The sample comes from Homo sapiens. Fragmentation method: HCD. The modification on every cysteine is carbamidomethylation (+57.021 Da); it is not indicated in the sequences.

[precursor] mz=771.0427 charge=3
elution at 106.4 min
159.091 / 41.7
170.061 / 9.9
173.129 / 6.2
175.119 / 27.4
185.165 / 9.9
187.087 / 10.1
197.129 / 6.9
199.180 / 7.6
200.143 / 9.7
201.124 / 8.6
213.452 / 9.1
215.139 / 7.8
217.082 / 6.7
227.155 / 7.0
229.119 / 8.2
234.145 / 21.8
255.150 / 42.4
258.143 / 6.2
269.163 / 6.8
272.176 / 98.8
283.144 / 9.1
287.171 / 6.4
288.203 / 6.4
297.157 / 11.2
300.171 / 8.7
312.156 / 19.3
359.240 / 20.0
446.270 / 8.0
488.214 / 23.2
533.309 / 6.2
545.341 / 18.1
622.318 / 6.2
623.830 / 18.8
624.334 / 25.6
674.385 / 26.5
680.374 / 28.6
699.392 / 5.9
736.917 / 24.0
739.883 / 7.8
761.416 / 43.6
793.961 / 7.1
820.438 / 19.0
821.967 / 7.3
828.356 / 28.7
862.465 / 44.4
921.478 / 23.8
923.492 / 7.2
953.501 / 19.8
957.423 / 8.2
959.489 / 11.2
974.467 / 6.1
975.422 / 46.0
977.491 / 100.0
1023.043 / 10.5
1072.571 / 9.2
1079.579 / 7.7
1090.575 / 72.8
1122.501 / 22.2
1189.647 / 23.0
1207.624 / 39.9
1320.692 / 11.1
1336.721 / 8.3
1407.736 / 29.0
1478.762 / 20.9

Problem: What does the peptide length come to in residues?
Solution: 20 residues.

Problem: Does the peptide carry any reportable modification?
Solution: No modifications to list.

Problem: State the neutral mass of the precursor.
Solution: 2310.106 Da, which is the difference m/z − 1.00728 multiplied by 3.

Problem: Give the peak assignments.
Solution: y1 +R 175.119 | y2 +L 288.203 | y3 +A 359.240 | y5 +SV 545.341 | y6 +E 674.385 | y7 +S 761.416 | y8 +T 862.465 | y9 +D 977.491 | y10 +L 1090.575 | y11 +V 1189.647 | y12 +F 1336.721 | b7 828.356 | b8 +F 975.422 | b9 +F 1122.501 | y9-H2O 959.489 | y10-H2O 1072.571 | b8-H2O 957.423 | internal PV 197.129 | internal DL-CO 201.124 | internal DT 217.082 | internal DL 229.119 | internal SVA 258.143 | internal PVD 312.156

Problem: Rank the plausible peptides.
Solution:
- QDCPVDLFFVLDTSESVALR: 99%